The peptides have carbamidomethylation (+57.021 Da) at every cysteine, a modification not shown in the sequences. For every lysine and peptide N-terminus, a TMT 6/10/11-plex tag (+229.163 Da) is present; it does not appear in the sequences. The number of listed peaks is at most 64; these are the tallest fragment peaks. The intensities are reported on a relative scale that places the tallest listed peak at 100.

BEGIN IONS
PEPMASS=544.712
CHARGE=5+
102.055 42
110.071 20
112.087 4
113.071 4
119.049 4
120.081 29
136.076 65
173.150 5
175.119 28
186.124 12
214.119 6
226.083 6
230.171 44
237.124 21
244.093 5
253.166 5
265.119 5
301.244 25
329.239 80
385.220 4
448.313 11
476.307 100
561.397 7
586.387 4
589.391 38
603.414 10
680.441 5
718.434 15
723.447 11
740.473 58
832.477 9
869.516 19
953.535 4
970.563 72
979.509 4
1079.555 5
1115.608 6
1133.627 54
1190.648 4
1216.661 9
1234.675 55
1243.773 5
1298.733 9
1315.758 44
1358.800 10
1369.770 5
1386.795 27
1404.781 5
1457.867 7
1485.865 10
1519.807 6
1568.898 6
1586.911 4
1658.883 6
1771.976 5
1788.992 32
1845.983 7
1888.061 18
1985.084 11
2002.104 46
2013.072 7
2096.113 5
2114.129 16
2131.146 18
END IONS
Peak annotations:
mz,ion
175.119,y1
603.414,y3
740.473,y4
869.516,y5
970.563,y6
1133.627,y7
1234.675,y8
1404.781,y10
1519.807,y11
1788.992,y13
1888.061,y14
2002.104,y15
2131.146,y16
329.239,b1
476.307,b2
589.391,b3
718.434,b4
832.477,b5
1315.758,b9
1386.795,b10
1485.865,b11
1586.911,b12
586.387,y3-NH3
723.447,y4-NH3
953.535,y6-NH3
1115.608,y7-H2O
1216.661,y8-H2O
1658.883,y12-NH3
1771.976,y13-NH3
1985.084,y15-NH3
2114.129,y16-NH3
1298.733,b9-NH3
1369.770,b10-NH3
1568.898,b12-H2O
301.244,a1
448.313,a2
561.397,a3
1358.800,a10
1457.867,a11
186.124,int NV-CO
214.119,int NV
226.083,int EN-H2O
237.124,int TY-CO
244.093,int EN
265.119,int TY
385.220,int IRD
102.055,E immonium
110.071,H immonium
112.087,R-NH3 immonium
120.081,F immonium
136.076,Y immonium
230.171,cleaved tag
Likeliest peptide: VFLENVIRDAVTYTEHAKR (0.99)
Mods: only the fixed ones
Chemical formula: C117[13C]8H201N31[15N]2O34
Calculated monoisotopic mass: 2718.5223 Da
Intensity explained: 95%
Bonds covered: 16 of 18
From protein: Histone H4 (H4C1, P62805)
Location: 61-79
Protein's organism: Homo sapiens
Neutral mass: 2718.524 Da
Residues the ladder does not order: I7-R8, A17-K18

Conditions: Taxon: Homo sapiens. Sample conditions: strain: iPSC line with NKX2-1 GFP and SFTPC tdTomato reporters; material: iPSC-derived alveolar epithelial type 2 cells; genotype: doxycycline-inducible KRAS G12D in AAVS1; extract: whole proteome; tmt mix: doxycycline vs vehicle. Digestion of the proteins employed trypsin. The experiment used Q Exactive HF-X as its mass spectrometer. Multiply charged fragments may be listed at their singly charged m/z, since the data were charge-deconvoluted.